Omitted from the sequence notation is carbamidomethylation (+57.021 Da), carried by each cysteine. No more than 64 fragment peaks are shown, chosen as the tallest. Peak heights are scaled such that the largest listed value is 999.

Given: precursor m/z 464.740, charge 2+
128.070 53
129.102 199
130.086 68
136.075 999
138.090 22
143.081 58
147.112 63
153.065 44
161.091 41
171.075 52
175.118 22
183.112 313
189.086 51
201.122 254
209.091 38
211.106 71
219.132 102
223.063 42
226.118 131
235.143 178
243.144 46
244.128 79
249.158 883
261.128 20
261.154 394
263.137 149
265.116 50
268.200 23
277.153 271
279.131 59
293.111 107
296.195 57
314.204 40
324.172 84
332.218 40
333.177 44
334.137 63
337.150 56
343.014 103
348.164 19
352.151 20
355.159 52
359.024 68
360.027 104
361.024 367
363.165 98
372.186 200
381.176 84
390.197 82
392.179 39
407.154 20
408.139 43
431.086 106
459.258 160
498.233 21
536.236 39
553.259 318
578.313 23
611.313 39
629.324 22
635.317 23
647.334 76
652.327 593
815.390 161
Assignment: IYVYENK [99%]
Mods: none; Elemental formula: C44H65N9O13; Monoisotopic mass: 927.4702 Da; Explained intensity: 61%; Source protein: Ankyrin repeat and LEM domain-containing protein 2 (ANKLE2, Q86XL3); Observed mass: 927.465 Da
Peaks accounted for:
* 147.112 = y1
* 261.154 = y2
* 390.197 = y3
* 553.259 = y4
* 652.327 = y5
* 815.390 = y6
* 277.153 = b2
* 129.102 = y1-H2O
* 130.086 = y1-NH3
* 243.144 = y2-H2O
* 244.128 = y2-NH3
* 372.186 = y3-H2O
* 536.236 = y4-NH3
* 249.158 = a2
* 235.143 = int. YV-CO
* 263.137 = int. YV
* 265.116 = int. YE-CO
* 293.111 = int. YE
* 392.179 = int. VYE
* 407.154 = int. YEN
* 136.075 = immonium Y

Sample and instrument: Derived from Homo sapiens. enzyme=trypsin. The experiment used HCD for fragmentation.